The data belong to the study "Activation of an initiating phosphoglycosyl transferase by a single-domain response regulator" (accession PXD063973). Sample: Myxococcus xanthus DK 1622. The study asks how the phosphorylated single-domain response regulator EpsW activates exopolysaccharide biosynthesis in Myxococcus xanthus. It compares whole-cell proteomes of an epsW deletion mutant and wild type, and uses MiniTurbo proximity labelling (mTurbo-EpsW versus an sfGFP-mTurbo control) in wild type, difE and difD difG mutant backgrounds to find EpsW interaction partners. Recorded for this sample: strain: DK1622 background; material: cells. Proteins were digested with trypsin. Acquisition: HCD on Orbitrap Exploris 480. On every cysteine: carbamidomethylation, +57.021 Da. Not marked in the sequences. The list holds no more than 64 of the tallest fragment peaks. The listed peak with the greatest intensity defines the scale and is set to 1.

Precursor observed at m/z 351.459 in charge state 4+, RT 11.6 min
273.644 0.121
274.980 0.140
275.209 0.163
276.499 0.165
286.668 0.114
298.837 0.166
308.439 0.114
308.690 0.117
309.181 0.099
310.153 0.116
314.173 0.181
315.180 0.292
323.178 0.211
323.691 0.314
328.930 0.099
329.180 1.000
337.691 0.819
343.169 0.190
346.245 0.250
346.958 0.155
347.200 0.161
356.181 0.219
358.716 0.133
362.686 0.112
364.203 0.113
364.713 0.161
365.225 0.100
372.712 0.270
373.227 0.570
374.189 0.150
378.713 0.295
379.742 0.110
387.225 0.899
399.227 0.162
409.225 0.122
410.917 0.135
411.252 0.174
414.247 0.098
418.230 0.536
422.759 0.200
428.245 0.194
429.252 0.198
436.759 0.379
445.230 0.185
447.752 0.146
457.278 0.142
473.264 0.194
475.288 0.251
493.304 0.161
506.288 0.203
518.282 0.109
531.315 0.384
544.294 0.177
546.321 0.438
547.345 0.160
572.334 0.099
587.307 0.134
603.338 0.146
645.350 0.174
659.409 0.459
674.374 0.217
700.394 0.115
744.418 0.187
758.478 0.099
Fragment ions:
- 273.644: b5(2+)
- 275.209: y2
- 308.439: y11(4+)
- 308.690: y11(4+) M+1
- 310.153: b3
- 314.173: b6-H2O(2+)
- 323.178: b6(2+)
- 329.180: int. EAK
- 346.245: y3
- 346.958: parent-H2O(4+)
- 347.200: parent-NH3(4+)
- 365.225: y10(3+)
- 372.712: b7(2+)
- 379.742: y7(2+)
- 409.225: b4
- 410.917: y11(3+)
- 411.252: y11(3+) M+1
- 429.252: b8(2+)
- 445.230: int. AHVH
- 457.278: y4-H2O
- 473.264: int. HVHV
- 475.288: y4
- 546.321: y5
- 547.345: y10(2+)
- 645.350: b6
- 659.409: y6
- 744.418: b7
- 758.478: y7
Plausible peptides:
- TAHVHVVLAEAKK 99%
Mods: none
Calculated mass: 1401.8092 Da
Intensity explained: 41%
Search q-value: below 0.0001
Protein's organism: Myxococcus xanthus
Precursor neutral mass: 1401.807 Da
Order not shown by the fragments: T1-A2